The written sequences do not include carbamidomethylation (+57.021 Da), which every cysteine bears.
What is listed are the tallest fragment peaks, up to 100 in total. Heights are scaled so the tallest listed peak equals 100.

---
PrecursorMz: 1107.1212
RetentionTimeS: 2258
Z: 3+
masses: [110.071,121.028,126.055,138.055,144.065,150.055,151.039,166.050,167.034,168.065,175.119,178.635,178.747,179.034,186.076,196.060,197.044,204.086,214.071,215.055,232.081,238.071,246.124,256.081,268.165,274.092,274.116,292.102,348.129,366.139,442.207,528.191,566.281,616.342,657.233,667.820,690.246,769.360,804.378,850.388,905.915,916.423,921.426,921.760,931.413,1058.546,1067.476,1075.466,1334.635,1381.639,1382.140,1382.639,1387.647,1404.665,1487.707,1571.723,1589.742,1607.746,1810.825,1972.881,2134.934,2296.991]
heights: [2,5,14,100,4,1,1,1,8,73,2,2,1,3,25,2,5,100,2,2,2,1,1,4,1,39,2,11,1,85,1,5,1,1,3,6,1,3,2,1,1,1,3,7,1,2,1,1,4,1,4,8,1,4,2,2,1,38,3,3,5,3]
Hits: {"SWPAVGN[Glycan:HexNAc4Hex5NeuAc1]CSSALR isolated at M+1": "90%"}
Modifications: an N-glycan of composition HexNAc4Hex5NeuAc1 on N7
Chemical formula: C132H212N24O72S
Calculated monoisotopic mass: 3317.3386 Da
Share of listed intensity explained: 82%
Backbone bonds with an ion: 3 of 12
Source protein: Hemopexin (HPX, P02790)
Residues: 181-193
Protein's organism: Homo sapiens
Neutral mass: 3318.342 Da (M+1 peak)
Order not fixed by the main ion series: S1-W2, P3-A4, V5-L12
Peak identities: 204.086 [HexNAc oxonium]; 138.055 [HexNAc fragment oxonium]; 366.139 [HexHexNAc oxonium]; 168.065 [HexNAc-2H2O oxonium]; 274.092 [NeuAc-H2O oxonium]; 1607.746 [Y1]; 186.076 [HexNAc-H2O oxonium]; 292.102 [NeuAc oxonium]; 528.191 [Hex2HexNAc oxonium]; 2134.934 [Y4]; 144.065 [HexNAc fragment oxonium]; 1404.665 [Y0]; 2296.991 [Y5]; 657.233 [HexHexNAcNeuAc oxonium]; 1810.825 [Y2]; 1972.881 [Y3]; 274.116 [b_2]; 804.378 [Y1++]; 175.119 [y_1]; 566.281 [y_11++]; 246.124 [a_2]; 268.165 [PAV internal]; 905.915 [Y2++]; 442.207 [b_4]

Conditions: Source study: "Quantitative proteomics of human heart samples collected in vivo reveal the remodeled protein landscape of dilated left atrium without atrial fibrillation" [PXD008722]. The sample was obtained from Homo sapiens. Recorded for this sample: material: right atrium biopsy; clinical group: mitral valve regurgitation; fraction: 11. Proteolytic enzyme: trypsin. The instrument was Q Exactive, and the fragmentation method was HCD.